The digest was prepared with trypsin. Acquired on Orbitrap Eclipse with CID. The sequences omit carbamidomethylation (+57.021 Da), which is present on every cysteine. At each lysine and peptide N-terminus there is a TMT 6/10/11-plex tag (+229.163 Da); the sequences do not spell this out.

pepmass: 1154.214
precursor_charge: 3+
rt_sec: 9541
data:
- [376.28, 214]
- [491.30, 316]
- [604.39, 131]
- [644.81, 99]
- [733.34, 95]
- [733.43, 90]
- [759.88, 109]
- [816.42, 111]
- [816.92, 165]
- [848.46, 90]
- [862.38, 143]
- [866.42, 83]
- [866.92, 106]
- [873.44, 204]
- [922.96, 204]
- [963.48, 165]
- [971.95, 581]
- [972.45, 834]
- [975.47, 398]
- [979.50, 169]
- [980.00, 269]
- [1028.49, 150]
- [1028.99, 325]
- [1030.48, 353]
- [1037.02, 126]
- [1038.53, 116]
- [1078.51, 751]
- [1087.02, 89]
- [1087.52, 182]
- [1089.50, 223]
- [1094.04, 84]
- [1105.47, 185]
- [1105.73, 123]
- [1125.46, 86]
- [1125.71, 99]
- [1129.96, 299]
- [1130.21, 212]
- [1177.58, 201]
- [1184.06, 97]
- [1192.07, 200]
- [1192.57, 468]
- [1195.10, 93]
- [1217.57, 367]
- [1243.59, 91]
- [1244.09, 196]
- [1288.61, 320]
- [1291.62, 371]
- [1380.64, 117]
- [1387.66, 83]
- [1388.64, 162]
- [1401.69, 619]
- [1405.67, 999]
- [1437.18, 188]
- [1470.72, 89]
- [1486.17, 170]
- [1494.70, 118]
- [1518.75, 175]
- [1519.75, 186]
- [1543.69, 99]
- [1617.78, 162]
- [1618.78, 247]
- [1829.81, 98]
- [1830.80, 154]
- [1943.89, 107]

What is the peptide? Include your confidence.
#1 DMQEEINQALS[Phospho]FNLINNVDDDEIDK (0.99)

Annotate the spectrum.
y1 (376.28) | y2 (491.30) | y3 (604.39) | b4 (733.34) | y4 (733.43) | y11²⁺ (759.88) | y12²⁺ (816.42) | y12²⁺ 13C (816.92) | y5 (848.46) | b5 (862.38) | y13²⁺ (873.44) | y6 (963.48) | b6 (975.47) | y15²⁺ (1030.48) | y7 (1078.51) | y16²⁺ (1087.02) | y16²⁺ 13C (1087.52) | b7 (1089.50) | y8 (1177.58) | b8 (1217.57) | y19²⁺ (1243.59) | y19²⁺ 13C (1244.09) | b9 (1288.61) | y9 (1291.62) | y10-H2O (1387.66) | y10-NH3 (1388.64) | b10 (1401.69) | y10 (1405.67) | b11-H3PO4 (1470.72) | y11 (1518.75) | y11 13C (1519.75) | b12-H3PO4 (1617.78) | b12-H3PO4 13C (1618.78) | b13 (1829.81) | b13 13C (1830.80)

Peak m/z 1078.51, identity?
The ion observed at m/z 1078.51 is y7. It represents the last 7 residues (DDDEIDK), charge 1+.

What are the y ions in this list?
y1, y2, y3, y4, y5, y6, y7, y8, y9, y10, y11, y12, y13, y15, y16 and y19.